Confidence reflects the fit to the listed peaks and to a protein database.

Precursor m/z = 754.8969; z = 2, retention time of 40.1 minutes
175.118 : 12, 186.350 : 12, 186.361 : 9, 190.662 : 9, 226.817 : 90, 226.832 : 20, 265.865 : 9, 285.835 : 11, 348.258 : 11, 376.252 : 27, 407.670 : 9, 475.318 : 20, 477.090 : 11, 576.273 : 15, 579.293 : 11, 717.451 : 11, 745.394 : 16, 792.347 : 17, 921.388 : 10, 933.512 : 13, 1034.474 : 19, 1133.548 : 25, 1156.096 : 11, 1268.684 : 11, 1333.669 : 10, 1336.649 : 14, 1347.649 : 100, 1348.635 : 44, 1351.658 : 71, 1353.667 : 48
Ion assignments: 175.118 y1, 576.273 y5, 792.347 y7, 921.388 y8, 1034.474 y9, 1133.548 y10, 376.252 b1, 475.318 b2, 717.451 b4, 933.512 b6, 348.258 a1
First choice: [TMTpro]-AVIESENSAER - 99%
Modified residues: a TMTpro tag on the N-terminus
Molecular formula: C56[13C]7H106N16[15N]2O24
Error: -0.7 ppm
Intensity explained: 26%
Bonds covered: 6 of 10
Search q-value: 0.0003
Precursor neutral mass: 1507.779 Da
Stretches of unproven order: S5-E6, N7-E10

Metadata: The proteins were cleaved with trypsin. Tandem mass spectra were obtained on Orbitrap Fusion Lumos.